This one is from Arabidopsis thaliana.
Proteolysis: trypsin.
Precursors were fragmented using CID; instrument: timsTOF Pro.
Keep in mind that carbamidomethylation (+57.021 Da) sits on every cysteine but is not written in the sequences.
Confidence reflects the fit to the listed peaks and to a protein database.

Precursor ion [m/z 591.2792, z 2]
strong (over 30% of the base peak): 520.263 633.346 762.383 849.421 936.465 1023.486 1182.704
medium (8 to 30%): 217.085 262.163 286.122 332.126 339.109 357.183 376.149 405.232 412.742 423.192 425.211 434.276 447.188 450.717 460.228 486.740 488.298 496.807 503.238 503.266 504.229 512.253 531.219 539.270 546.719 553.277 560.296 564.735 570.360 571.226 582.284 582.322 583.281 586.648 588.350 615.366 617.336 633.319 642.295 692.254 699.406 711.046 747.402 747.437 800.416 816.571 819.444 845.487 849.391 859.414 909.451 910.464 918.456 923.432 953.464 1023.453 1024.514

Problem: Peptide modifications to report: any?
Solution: No, nothing to report.

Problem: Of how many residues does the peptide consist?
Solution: 11 amino acid residues.

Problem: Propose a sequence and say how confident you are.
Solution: SASSSEIDMVR
Estimated confidence: secure, 99%

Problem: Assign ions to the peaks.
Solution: 405.23 y3+, 520.26 y4+, 633.35 y5+, 762.38 y6+, 849.42 y7+, 425.21 y7++, 936.47 y8+, 1023.49 y9+, 512.25 y9++, 503.24 y4-NH3+, 918.46 y8-H2O+, 582.28 p-H2O++